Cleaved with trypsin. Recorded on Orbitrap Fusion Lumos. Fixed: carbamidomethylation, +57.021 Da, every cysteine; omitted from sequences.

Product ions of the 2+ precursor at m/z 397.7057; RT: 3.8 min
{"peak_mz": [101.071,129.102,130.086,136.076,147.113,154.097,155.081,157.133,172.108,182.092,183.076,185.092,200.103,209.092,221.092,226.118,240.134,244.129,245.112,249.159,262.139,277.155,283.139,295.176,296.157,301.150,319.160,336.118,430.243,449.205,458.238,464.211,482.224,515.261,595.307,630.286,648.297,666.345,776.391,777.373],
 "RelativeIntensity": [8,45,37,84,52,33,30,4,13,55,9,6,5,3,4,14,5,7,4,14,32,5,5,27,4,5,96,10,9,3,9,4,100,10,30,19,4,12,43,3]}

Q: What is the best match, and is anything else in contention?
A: QALYGDK (prob. 0.99)

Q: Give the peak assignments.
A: {"y1": 147.113, "y2": 262.139, "y3": 319.160, "y4": 482.224, "y5": 595.307, "y6": 666.345, "b2": 200.103, "b6": 648.297, "y1-18": 129.102, "y1-17": 130.086, "y2-18": 244.129, "y2-17": 245.112, "y3-18": 301.150, "y4-18": 464.211, "b2-18": 182.092, "b2-17": 183.076, "b3-18": 295.176, "b3-17": 296.157, "b4-18": 458.238, "b5-18": 515.261, "b6-18": 630.286, "a1": 101.071, "a2": 172.108, "int(YG)": 221.092, "int(LY-28)": 249.159, "int(LY)": 277.155, "int(YGD)": 336.118, "int(LYGD)": 449.205, "imm. Y": 136.076}

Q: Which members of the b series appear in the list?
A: b2 and b6.

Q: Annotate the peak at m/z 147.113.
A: Identity of m/z 147.113: y1 - the last residue (K), charge 1+.